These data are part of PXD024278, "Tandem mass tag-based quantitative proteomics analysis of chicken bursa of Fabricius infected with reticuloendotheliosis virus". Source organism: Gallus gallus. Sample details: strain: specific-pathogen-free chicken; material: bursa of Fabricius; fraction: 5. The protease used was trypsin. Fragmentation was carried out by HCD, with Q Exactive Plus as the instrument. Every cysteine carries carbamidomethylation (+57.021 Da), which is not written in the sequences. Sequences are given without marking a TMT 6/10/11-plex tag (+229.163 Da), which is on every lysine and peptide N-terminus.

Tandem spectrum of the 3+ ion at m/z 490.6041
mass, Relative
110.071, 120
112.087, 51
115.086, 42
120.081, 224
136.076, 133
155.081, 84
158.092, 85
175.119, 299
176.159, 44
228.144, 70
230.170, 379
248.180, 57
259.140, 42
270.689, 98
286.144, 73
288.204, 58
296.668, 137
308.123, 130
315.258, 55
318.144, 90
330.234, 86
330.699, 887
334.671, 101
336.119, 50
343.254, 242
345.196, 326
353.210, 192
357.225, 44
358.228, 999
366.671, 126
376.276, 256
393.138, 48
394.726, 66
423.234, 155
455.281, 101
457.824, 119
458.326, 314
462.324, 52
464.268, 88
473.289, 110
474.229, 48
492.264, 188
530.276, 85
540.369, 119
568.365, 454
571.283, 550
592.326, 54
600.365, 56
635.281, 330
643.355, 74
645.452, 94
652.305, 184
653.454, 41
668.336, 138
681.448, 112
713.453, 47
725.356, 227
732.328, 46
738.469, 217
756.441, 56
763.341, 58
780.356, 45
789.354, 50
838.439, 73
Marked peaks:
112.087	Imm-R-NH3
158.092	y1-NH3
175.119	y1
230.170	intact tag
286.144	y5-CH4SO(2+)
318.144	y5(2+)
330.234	a1
334.671	y6-CH4SO(2+)
358.228	b1
366.671	y6(2+)
455.281	b2
474.229	y4-CH4SO
540.369	a3
568.365	b3
571.283	y5-CH4SO
635.281	y5
653.454	a4
668.336	y6-CH4SO
681.448	b4
725.356	y7-CH4SO
732.328	y6
738.469	b5
789.354	y7
838.439	y8-CH4SO
Candidate sequences: {"QPLLGPPESM(ox)R": "99%"}
Calculated mass: 1468.7911 Da; Explained intensity: 48%; Cleavages seen: 7 of 10; Protein match: Eukaryotic translation initiation factor 3 subunit C N-terminal domain-containing protein (A0A8V0X4N2); Measured neutral mass: 1468.790 Da; Residues the ladder does not order: P7-M10